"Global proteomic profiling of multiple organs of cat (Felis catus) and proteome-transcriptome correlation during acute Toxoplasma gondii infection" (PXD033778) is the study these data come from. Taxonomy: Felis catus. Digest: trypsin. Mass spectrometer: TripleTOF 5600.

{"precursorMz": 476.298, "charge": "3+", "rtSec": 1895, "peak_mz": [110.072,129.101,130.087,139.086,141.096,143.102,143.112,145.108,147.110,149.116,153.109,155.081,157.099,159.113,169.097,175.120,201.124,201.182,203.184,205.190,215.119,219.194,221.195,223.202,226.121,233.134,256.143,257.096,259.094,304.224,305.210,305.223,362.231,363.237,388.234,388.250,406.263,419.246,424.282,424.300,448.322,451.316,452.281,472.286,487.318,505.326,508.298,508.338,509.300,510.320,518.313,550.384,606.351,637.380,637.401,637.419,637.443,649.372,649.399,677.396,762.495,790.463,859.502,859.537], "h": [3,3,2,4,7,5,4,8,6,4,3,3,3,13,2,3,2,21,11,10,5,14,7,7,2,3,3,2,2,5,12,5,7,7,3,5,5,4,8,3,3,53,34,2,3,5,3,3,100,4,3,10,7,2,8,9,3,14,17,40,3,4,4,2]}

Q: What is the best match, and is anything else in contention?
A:
#1 (+304.21)-FGPALSVK(+304.21) (99%)

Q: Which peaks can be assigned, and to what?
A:
- y1, 451.316
- y2, 550.384
- y3, 637.419
- b1, 452.281
- b2, 509.300
- b3, 606.351
- b4, 677.396
- b5, 790.463
- b6-H2O, 859.502
- a1, 424.282
- a4, 649.399
- GP internal, 155.081
- PA internal, 169.097
- LS internal, 201.124
- intact tag, 305.210

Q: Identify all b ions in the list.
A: b1, b2, b3, b4 and b5.

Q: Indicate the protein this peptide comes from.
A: Polyadenylate-binding protein (PABPC1, A0ABI7ZEA1), residues 214 to 221.